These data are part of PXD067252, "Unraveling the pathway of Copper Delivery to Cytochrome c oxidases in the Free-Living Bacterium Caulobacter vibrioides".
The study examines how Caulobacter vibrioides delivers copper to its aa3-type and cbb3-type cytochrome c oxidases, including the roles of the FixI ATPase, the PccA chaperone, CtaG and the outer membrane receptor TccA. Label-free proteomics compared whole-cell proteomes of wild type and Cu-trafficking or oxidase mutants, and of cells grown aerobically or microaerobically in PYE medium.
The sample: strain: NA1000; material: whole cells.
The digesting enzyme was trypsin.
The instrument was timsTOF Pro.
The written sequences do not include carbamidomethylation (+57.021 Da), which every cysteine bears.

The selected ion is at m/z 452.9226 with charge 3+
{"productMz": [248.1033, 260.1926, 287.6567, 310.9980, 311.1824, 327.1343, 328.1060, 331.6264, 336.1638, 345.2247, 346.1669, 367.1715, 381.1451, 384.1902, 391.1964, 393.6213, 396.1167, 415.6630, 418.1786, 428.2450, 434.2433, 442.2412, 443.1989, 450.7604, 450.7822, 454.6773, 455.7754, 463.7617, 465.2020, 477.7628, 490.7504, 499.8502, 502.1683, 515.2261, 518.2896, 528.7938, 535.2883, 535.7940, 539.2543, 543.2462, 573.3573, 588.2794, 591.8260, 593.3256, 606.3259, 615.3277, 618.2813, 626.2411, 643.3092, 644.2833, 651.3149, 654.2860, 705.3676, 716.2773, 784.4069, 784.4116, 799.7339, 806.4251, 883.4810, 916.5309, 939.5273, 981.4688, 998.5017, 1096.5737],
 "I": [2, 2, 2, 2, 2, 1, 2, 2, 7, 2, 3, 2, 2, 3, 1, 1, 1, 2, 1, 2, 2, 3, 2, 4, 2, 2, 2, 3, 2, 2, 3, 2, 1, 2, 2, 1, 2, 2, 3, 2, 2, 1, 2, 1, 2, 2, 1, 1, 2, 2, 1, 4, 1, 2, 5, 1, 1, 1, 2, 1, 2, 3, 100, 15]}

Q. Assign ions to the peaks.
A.
- 260.1926: y2
- 336.1638: b5^2
- 384.1902: b6-NH3^2
- 442.2412: b7^2
- 490.7504: b8-H2O^2
- 573.3573: y5
- 591.8260: y10-H2O^2
- 654.2860: b5-NH3
- 784.4069: b6
- 883.4810: b7
- 981.4688: b8-NH3
- 998.5017: b8

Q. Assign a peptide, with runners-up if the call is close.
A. RRENDLVDVIK
Confidence: high, 85%

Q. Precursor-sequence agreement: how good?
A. The expected m/z is 452.9246, making the error -4.5 ppm.

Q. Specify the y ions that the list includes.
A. y2 and y5.

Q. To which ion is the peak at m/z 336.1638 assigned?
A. Peak at m/z 336.1638, assigned b5^2: the first 5 residues (RREND), charge 2+.

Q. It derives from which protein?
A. TonB-dependent receptor (CCNA_00451, A0A0H3C3S0), residues 64 to 74.